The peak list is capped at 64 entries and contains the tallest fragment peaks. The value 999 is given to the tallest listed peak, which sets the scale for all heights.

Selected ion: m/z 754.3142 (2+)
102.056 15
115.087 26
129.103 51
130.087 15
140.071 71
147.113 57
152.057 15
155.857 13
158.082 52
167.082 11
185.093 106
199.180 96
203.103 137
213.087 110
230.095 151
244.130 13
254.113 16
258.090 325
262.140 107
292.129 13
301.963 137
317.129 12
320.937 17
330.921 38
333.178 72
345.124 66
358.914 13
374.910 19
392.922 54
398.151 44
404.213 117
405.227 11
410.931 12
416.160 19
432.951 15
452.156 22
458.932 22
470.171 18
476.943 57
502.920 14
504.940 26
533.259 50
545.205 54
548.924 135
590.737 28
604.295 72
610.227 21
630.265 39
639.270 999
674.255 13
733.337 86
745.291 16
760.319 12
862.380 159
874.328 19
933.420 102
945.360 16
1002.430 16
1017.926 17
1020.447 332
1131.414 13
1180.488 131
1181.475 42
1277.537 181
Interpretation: ETPC[Carbamidomethyl]SAEEAEAADK
Estimated confidence: confident
Could also be: none
Formula: C59H94N16O28S
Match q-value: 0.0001
Measured neutral mass: 1506.614 Da
Interpreted peaks:
y1+	147.113
y2+	262.140
y3+	333.178
y4+	404.213
y5+	533.259
y6+	604.295
y7+	733.337
y8+	862.380
y9+	933.420
y10+	1020.447
y11+	1180.488
y11++	590.737
y12+	1277.537
y12++	639.270
y1-H2O+	129.103
y1-NH3+	130.087
y2-H2O+	244.130
y10-H2O+	1002.430
y12-H2O++	630.265
b2-H2O+	213.087
b4-H2O+	470.171
a1+	102.056
a2+	203.103
internal-PC[Carbamidomethyl]-CO	230.095
internal-PC[Carbamidomethyl]	258.090
internal-PC[Carbamidomethyl]S	345.124
internal-PC[Carbamidomethyl]SA	416.160
internal-PC[Carbamidomethyl]SAE	545.205

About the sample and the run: Material from Arabidopsis thaliana was analysed. The sample: strain: Columbia-0; genotype: wild type. Peptides were generated by digestion with trypsin. Acquisition: HCD on Q Exactive HF.